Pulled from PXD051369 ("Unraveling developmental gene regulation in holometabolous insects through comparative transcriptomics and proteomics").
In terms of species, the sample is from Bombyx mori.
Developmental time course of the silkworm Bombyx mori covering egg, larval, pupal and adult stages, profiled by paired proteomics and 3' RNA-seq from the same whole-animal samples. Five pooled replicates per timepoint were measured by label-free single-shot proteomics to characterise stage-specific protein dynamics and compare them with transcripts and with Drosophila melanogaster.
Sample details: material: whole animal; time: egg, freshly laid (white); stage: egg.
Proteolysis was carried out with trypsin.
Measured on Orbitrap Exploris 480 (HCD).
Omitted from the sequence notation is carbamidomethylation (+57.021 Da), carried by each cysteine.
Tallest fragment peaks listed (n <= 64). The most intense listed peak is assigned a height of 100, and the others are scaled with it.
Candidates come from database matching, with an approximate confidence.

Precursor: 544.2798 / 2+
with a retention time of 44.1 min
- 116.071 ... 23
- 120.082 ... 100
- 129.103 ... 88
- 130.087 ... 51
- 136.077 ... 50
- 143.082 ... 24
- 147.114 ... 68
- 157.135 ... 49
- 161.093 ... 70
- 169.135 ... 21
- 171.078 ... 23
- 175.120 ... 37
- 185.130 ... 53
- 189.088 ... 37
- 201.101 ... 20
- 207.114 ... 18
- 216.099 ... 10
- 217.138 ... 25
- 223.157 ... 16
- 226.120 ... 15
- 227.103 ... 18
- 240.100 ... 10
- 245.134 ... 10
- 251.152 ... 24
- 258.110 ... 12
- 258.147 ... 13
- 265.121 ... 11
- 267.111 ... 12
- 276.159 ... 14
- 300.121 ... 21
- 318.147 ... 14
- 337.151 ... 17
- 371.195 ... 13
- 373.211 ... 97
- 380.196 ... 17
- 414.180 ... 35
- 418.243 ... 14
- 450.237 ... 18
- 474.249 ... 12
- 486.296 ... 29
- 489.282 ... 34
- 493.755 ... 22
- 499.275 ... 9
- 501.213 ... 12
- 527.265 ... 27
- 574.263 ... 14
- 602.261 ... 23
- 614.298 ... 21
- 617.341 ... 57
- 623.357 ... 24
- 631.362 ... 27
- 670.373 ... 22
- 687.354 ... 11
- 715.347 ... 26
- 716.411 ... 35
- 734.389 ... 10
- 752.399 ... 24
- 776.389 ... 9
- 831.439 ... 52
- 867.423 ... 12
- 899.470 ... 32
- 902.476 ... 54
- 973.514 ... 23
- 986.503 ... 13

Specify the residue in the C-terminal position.
Lysine (K)

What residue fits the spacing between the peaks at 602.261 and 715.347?
The spacing of 113.086 matches leucine or isoleucine (L/I), whose residue mass is 113.084.

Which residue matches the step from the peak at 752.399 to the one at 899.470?
The match is phenylalanine (F): gap 147.071, residue mass 147.068.

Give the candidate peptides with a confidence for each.
  TSFEHLPEK 99%

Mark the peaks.
120.08 F immonium, 373.21 y3, 129.10 y1-H2O, 161.09 a2, 147.11 y1, 130.09 y1-NH3, 189.09 b2, 414.18 internal FEH, 899.47 y7, 486.30 y4, 527.27 internal FEHL, 715.35 b6, 752.40 y6, 623.36 y5, 171.08 b2-H2O, 602.26 b5, 493.76 y8++, 450.24 y7++, 380.20 internal EHL, 276.16 y2, 574.26 a5, 318.15 b3-H2O, 258.15 y2-H2O, 986.50 y8, 501.21 internal SFEH, 687.35 a6, 734.39 y6-H2O
Apparently also in the isolation window: LAADVQAAATR, charge 2, m/z 543.80; its peaks: 175.12 y1, 185.13 b2, 371.20 b4, 418.24 y4, 489.28 y5, 617.34 y6, 716.41 y7, 831.44 y8, 902.48 y9, 973.51 y10